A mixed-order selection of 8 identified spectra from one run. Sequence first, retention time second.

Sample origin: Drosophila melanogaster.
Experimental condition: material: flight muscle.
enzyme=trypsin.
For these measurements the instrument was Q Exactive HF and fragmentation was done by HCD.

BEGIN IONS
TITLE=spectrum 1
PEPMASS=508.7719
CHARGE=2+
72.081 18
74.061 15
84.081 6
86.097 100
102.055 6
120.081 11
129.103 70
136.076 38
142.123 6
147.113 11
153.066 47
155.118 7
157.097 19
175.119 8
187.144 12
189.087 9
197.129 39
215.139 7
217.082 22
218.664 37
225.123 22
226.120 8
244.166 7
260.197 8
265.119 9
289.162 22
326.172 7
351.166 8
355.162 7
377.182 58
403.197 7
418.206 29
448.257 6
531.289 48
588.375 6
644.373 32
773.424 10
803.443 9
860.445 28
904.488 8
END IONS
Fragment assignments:
175.119 → y1
289.162 → y3
418.206 → y4
531.289 → y5
644.373 → y6
860.445 → y8
157.097 → b2
226.120 → b3-H2O
355.162 → b4-H2O
129.103 → a2
189.087 → SE-CO internal
217.082 → SE internal
72.081 → imm V
86.097 → imm L/I
102.055 → imm E
First choice: GVSEILEGGR (prob. 0.99)
Retention time: 48.1 min

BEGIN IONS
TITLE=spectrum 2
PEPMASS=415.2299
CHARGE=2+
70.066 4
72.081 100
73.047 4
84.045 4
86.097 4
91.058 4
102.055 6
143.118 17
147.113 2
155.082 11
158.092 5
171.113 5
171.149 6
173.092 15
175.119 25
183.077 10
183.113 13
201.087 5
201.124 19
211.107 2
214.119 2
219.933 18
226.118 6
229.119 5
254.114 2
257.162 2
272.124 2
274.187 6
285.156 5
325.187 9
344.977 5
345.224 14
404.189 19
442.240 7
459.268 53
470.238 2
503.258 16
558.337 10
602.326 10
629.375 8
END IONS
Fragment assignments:
175.119 → y1
274.187 → y2
345.224 → y3
459.268 → y4
558.337 → y5
629.375 → y6
201.087 → b2
272.124 → b3
158.092 → y1-NH3
257.162 → y2-NH3
442.240 → y4-NH3
183.077 → b2-H2O
254.114 → b3-H2O
102.055 → a1
173.092 → a2
143.118 → AV-CO internal
171.113 → AV internal
214.119 → VN internal
285.156 → AVN internal
72.081 → imm V
84.045 → imm E-H2O
First choice: EAAVNAVR (prob. 0.99)
Retention time: 23.5 min

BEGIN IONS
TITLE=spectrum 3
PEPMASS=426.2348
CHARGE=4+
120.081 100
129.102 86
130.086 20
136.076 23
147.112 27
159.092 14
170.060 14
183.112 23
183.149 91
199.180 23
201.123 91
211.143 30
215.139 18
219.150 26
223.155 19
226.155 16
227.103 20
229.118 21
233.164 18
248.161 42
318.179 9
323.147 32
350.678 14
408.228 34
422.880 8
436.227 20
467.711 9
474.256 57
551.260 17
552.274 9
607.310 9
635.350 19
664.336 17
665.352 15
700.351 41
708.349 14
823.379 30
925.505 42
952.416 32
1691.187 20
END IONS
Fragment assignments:
147.112 → y1
248.161 → y2
474.256 → y4
700.351 → y6
350.678 → y6 2+
925.505 → y8
229.118 → b2
664.336 → b6
129.102 → y1-H2O
130.086 → y1-NH3
201.123 → a2
323.147 → NAH internal
436.227 → LNAH internal
First choice: LDLNAHIPKPEPETK (prob. 0.99)
Retention time: 47.0 min

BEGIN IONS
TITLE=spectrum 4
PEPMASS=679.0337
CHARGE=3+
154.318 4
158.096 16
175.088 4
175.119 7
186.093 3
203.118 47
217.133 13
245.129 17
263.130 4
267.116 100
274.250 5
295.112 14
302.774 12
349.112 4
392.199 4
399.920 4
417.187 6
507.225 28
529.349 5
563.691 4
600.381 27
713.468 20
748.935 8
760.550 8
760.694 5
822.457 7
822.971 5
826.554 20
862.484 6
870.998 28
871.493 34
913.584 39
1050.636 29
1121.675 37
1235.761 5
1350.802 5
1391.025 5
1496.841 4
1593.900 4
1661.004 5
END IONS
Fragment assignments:
175.119 → y1
529.349 → y5
600.381 → y6
713.468 → y7
826.554 → y8
913.584 → y9
1050.636 → y10
1121.675 → y11
1496.841 → y14
748.935 → y14 2+
822.457 → y15 2+
870.998 → y16 2+
295.112 → b2
862.484 → y16-NH3 2+
267.116 → a2
217.133 → FP-CO internal
245.129 → FP internal
392.199 → FPF internal
507.225 → PFFD internal
871.493 → y16 2+ isotope
First choice: M(ox)FPFFDIAHSLLAALAVR (prob. 0.99)
Retention time: 97.3 min

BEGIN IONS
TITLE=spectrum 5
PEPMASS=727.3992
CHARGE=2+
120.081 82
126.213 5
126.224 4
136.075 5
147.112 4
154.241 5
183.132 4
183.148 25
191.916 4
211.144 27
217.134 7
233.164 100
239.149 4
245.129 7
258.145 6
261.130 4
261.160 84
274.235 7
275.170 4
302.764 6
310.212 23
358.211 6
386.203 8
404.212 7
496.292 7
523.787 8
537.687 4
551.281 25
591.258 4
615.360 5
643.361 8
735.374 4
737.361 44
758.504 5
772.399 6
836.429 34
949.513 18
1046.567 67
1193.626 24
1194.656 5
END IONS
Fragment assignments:
147.112 → y1
275.170 → y2
404.212 → y3
551.281 → y4
737.361 → y5
836.429 → y6
949.513 → y7
1046.567 → y8
523.787 → y8 2+
1193.626 → y9
261.160 → b2
258.145 → y2-NH3
386.203 → y3-H2O
233.164 → a2
183.148 → PL-CO internal
211.144 → PL internal
217.134 → FP-CO internal
245.129 → FP internal
310.212 → PLV internal
358.211 → FPL internal
496.292 → PLVW internal
591.258 → WFEQ internal
643.361 → PLVWF internal
772.399 → PLVWFE internal
120.081 → imm F
First choice: IFFPLVWFEQK (prob. 0.99)
Retention time: 84.5 min

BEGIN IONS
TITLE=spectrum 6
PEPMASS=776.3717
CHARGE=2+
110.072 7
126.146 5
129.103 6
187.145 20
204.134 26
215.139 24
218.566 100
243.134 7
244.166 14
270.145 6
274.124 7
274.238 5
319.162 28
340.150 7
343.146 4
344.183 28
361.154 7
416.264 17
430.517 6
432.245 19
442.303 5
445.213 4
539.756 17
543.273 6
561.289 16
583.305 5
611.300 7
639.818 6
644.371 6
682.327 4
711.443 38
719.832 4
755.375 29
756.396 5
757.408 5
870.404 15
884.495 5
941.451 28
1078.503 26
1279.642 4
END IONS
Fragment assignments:
416.264 → y3
755.375 → y6
870.404 → y7
941.451 → y8
1078.503 → y9
539.756 → y9 2+
639.818 → y11 2+
719.832 → y12 2+
274.124 → b2
361.154 → b3
611.300 → b5
682.327 → b6
343.146 → b3-H2O
583.305 → a5
110.072 → imm H
First choice: LC(cam)SIHADHSDQIR (prob. 0.99)
Retention time: 34.6 min

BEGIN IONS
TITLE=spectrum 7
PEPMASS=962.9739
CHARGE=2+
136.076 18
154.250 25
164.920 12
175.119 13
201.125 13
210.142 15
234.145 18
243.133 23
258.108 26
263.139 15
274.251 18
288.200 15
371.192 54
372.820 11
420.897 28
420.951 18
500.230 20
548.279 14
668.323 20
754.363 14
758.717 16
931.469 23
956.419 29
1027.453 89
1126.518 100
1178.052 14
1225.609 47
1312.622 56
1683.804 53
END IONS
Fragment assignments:
234.145 → y2
754.363 → y6
956.419 → y8
1027.453 → y9
1126.518 → y10
1225.609 → y11
1312.622 → y12
243.133 → b2
371.192 → b3
500.230 → b4
258.108 → EQ internal
136.076 → imm Y
First choice: LEQELSVVASDYEEVSK (prob. 0.99)
Retention time: 63.8 min

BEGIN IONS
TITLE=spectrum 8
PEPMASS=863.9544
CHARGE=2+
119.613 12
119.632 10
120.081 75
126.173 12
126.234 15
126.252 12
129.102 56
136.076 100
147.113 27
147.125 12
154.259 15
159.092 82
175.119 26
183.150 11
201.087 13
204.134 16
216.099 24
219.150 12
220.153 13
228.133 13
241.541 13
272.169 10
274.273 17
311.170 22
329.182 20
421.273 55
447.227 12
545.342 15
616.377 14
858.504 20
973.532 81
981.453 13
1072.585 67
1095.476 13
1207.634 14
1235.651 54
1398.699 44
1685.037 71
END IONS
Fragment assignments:
175.119 → y1
545.342 → y5
616.377 → y6
858.504 → y8
973.532 → y9
1072.585 → y10
1235.651 → y11
216.099 → b2
329.182 → b3
311.170 → b3-H2O
201.087 → EA internal
136.076 → imm Y
First choice: QSLYYVDLEAGSLLR (prob. 0.99)
Retention time: 72.1 min